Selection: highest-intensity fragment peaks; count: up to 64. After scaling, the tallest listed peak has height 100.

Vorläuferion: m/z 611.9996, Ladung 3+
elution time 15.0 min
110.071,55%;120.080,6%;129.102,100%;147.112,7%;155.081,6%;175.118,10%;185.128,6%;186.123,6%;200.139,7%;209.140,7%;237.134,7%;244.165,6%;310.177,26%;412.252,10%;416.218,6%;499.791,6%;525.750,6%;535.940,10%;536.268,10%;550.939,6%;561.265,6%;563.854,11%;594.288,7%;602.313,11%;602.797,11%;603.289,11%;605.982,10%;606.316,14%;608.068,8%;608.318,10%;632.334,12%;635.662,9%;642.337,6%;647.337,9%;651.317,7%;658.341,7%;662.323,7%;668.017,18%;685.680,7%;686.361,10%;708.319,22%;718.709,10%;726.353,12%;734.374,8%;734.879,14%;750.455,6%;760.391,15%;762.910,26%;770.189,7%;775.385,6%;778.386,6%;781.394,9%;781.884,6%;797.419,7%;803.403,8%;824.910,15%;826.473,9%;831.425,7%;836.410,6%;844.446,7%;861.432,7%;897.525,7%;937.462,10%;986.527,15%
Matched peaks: y1 147.112 | y2 310.177 | y6 708.319 | y7 836.410 | y8 937.462 | b7 750.455 | b8 897.525 | b9++ 499.791 | b14++ 762.910 | b15++ 844.446 | y1-H2O 129.102 | parent-NH3+++ 606.316 | Imm-F 120.080
Proposed peptides:
1. TGKRPPIFTKGPEDYK (confidence 90%)
Mods: none
Formula: C84H132N22O24
Calculated mass: 1832.9785 Da
Precursor mass error: -0.8 ppm
Explained intensity: 33%
Bond coverage: 6 of 15
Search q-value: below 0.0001
Source protein: Glycosyl hydrolase family 109 protein 1 (Amuc_0017, B2UL75)
Position in protein: 123-138
Organism: Akkermansia muciniphila

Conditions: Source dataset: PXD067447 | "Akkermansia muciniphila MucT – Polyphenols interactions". Species sampled: Akkermansia muciniphila ATCC BAA-835. Sample conditions: strain: MucT (ATCC BAA-835); material: cells; medium: basal medium; treatment: vehicle control; time: 12 h. Digestion: trypsin. The instrument was Orbitrap Exploris 480, and the fragmentation method was HCD.